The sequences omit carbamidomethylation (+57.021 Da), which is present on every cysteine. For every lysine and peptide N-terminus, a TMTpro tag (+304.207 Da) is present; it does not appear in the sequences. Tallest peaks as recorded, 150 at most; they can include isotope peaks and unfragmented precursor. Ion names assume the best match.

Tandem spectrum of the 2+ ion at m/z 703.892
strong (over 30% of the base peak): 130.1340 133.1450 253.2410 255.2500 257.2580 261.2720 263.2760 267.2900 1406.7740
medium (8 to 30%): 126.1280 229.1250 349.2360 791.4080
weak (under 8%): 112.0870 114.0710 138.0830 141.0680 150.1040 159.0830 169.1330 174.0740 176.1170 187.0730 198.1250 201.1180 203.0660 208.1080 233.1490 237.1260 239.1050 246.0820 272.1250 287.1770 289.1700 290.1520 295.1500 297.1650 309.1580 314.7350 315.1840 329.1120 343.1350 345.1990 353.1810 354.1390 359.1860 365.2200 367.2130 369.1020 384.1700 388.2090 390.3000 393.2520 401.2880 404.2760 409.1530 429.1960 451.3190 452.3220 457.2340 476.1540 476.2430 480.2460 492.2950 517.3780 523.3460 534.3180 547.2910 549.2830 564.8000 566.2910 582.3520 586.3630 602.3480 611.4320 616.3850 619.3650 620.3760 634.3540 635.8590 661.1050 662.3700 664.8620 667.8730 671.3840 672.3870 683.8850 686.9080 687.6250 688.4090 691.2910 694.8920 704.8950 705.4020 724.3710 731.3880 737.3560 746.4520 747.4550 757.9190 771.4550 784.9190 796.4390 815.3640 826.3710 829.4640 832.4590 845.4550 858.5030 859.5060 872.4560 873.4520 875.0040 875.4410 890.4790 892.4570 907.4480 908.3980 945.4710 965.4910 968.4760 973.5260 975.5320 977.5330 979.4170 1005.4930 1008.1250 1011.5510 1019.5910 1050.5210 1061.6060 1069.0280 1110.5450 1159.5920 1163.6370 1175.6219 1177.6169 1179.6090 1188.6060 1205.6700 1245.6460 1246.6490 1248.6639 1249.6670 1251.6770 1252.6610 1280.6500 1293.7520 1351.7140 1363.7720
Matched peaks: 112.09 Imm-R-NH3, 126.13 reporter, 130.13 reporter, 133.15 reporter, 229.13 y2-NH3, 549.28 b2, 616.39 y6, 662.37 b3, 694.89 prec-H2O++, 791.41 b4, 858.50 y8, 859.51 y8 iso1, 872.46 b5-H2O, 890.48 b5, 973.53 y9, 1406.77 prec
Assignment: EDLEVLGTAR (confidence 90%)
Modified residues: only the fixed ones; Neutral mass: 1405.769 Da; Stretches of unproven order: L6-R10

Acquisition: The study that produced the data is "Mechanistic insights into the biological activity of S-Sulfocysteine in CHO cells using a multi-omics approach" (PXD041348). Taxonomy: Cricetulus griseus. Sample details: run type: fraction series; strain: CHO-K1 GS; material: cells; extract: tryptic peptides, high pH reversed-phase fraction; fraction: fraction 1. The enzyme used for digestion was trypsin. Measurements were performed with timsTOF Pro as the instrument.